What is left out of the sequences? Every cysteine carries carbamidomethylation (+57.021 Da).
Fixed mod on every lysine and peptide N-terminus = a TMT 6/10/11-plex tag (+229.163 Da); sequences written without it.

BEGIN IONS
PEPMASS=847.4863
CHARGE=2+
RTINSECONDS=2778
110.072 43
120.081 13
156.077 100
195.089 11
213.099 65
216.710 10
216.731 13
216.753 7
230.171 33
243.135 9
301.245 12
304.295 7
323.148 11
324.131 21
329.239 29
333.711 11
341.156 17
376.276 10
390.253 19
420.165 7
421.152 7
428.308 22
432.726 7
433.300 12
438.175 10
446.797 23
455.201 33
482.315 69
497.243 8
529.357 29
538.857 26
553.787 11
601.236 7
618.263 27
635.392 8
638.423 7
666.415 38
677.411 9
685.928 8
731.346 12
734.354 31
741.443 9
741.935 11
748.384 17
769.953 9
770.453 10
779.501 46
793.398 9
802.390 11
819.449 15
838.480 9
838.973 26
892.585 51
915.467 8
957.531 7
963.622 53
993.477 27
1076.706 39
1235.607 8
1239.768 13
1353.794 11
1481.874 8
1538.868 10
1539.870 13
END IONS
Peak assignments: 110.072: immonium H; 156.077: y1; 195.089: y2-H2O; 213.099: y2; 230.171: intact tag; 301.245: a1; 323.148: y3-H2O; 324.131: y3-NH3; 329.239: b1; 341.156: y3; 428.308: b2; 438.175: y4-NH3; 446.797: b6²⁺; 455.201: y4; 482.315: b7²⁺; 529.357: b3; 538.857: b8²⁺; 601.236: y5-NH3; 618.263: y5; 638.423: a4; 666.415: b4; 677.411: b10²⁺; 731.346: y6; 741.443: b11²⁺; 769.953: b12²⁺; 770.453: b12²⁺ iso1; 779.501: b5; 802.390: y7; 838.480: precursor-H2O²⁺; 838.973: precursor-NH3²⁺; 892.585: b6; 915.467: y8; 963.622: b7; 1076.706: b8; 1239.768: b9; 1481.874: b11
Sequence: VVTHLLALYNQGH [99%]
PTMs: only the fixed ones | Elemental formula: C75[13C]4H125N20[15N]O20 | Monoisotopic mass: 1692.9514 Da | Share of listed intensity explained: 74% | Cleavages seen: 12 of 12 | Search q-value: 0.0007 | From protein: Synaptic vesicle membrane protein VAT-1 homolog (Vat1, Q3MIE4) | Measured neutral mass: 1692.958 Da | Termini: one end was not made by the enzyme

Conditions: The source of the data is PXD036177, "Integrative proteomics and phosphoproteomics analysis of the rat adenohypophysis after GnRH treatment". Sampled organism(s): Rattus norvegicus. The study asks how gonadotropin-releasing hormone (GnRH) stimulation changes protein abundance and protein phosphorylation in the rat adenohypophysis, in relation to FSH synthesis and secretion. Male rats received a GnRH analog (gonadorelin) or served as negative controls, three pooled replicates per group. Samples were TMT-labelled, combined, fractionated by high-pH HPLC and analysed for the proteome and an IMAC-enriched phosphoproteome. Sample conditions: material: adenohypophysis; multiplexed conditions: negative control and GnRH (gonadorelin) treated. The protein sample was treated with trypsin for digestion. Instrument and fragmentation method: Q Exactive HF, HCD.